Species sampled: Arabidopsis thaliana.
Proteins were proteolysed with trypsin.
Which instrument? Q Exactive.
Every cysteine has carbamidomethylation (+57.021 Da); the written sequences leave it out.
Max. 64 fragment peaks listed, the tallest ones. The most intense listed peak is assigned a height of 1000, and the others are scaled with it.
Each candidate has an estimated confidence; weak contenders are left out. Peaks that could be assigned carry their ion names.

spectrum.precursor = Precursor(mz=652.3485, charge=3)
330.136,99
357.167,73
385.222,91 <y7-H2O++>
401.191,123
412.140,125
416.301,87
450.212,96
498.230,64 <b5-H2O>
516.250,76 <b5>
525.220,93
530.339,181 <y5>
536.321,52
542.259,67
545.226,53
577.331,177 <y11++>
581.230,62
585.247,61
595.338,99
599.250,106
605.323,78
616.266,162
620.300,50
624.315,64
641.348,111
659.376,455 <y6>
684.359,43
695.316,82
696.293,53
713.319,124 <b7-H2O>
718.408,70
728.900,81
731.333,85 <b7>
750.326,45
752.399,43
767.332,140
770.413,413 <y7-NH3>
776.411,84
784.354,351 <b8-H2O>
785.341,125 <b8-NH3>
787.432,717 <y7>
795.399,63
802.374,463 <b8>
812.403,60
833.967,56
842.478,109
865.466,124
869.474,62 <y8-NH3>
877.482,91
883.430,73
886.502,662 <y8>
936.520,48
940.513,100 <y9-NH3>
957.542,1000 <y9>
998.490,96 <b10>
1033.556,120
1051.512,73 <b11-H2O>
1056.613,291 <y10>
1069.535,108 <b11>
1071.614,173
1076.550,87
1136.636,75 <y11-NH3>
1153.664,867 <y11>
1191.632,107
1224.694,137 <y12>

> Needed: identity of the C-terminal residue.
Lysine (K).

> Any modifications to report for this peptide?
No modifications to list.

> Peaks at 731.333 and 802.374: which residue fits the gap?
A difference of 71.041 is observed; it matches alanine (A), residue mass 71.037.

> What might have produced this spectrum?
SVSQNSQAPVAVQENGLVK
Confidence: very high, 99%
Other possibilities: -

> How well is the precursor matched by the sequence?
The theoretical value, m/z 652.3446, yields a relative error of +6.0 ppm.